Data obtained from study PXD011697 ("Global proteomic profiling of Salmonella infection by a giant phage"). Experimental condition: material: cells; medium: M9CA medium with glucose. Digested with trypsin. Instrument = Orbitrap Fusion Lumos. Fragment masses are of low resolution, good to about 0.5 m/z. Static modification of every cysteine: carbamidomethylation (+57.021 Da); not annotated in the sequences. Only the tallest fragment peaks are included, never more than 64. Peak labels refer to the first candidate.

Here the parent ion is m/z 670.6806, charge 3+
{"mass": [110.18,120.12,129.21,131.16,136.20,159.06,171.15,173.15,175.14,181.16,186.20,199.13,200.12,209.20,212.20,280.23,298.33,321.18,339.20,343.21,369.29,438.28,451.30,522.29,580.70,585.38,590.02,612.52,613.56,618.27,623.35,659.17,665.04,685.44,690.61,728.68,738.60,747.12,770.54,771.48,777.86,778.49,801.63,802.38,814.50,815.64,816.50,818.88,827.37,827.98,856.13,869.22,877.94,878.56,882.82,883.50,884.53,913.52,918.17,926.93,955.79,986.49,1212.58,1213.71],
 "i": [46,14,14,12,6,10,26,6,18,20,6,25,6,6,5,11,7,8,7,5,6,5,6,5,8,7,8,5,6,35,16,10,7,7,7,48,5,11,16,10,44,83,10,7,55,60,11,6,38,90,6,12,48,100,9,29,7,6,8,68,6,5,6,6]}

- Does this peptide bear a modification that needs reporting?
  No, nothing to report.

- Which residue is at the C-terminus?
  It is arginine (R).

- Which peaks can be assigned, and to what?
  175.14 (y1), 451.30 (y3), 522.29 (y4), 623.35 (y5), 770.54 (y6), 986.49 (y8), 1212.58 (y10), 728.68 (y12(2+)), 777.86 (y13(2+)), 827.37 (y14(2+)), 877.94 (y15(2+)), 926.93 (y16(2+)), 618.27 (y16(3+)), 159.06 (b2), 321.18 (y2-17), 869.22 (y15-18(2+)), 339.20 (b4-18), 438.28 (b5-18), 131.16 (a2), 120.12 (F immonium), 136.20 (Y immonium), 771.48 (y6 13C), 1213.71 (y10 13C)

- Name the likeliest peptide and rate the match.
  1) GTPTVVSRPESEFTAIYR | strong
2) GTPTVISRPDSEFTAIYR | very weak
More than one sequence is compatible with the scan.

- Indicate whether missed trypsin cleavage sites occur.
  None were missed.

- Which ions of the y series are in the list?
  y1, y3, y4, y5, y6, y8, y10, y12, y13, y14, y15 and y16.

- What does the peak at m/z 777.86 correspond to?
  The m/z 777.86 peak is y13(2+), meaning the last 13 residues (VSRPESEFTAIYR), charge 2+.

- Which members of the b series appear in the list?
  b2.